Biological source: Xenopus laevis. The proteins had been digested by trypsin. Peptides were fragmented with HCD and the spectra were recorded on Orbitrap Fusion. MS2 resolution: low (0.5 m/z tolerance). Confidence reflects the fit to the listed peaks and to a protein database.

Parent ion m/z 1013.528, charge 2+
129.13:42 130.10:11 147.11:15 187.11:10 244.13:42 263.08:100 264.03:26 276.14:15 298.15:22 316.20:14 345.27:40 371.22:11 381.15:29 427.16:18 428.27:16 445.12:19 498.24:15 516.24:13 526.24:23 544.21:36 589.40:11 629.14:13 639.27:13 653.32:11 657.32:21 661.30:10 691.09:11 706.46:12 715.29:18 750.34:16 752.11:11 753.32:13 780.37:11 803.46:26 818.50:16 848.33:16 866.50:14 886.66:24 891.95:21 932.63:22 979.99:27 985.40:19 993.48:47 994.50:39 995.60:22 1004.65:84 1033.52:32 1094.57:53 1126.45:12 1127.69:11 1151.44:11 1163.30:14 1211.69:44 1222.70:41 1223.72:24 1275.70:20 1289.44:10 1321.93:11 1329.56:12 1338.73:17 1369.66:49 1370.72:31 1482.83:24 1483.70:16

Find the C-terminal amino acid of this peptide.
Lysine (K).

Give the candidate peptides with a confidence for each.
{"EGEEVIFKTPVSITDHPK": "99%"}

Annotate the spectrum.
129.13 [y1-H2O], 147.11 [y1], 187.11 [b2], 244.13 [y2], 298.15 [b3-H2O], 316.20 [b3], 381.15 [y3], 427.16 [b4-H2O], 445.12 [b4], 516.24 [a5], 526.24 [b5-H2O], 544.21 [b5], 639.27 [b6-H2O], 657.32 [b6], 780.37 [y7-NH3], 891.95 [b16++], 993.48 [y9], 1004.65 [prec-H2O++], 1033.52 [b9], 1094.57 [y10], 1211.69 [b11-H2O], 1222.70 [y11], 1223.72 [y11 iso1], 1369.66 [y12], 1370.72 [y12 iso1], 1482.83 [y13], 1483.70 [y13 iso1]

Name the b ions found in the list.
b2, b3, b4, b5, b6, b9 and b16.

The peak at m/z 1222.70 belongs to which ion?
That peak, m/z 1222.70, is y11: the last 11 residues (KTPVSITDHPK), charge 1+.

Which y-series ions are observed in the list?
y1, y2, y3, y9, y10, y11, y12 and y13.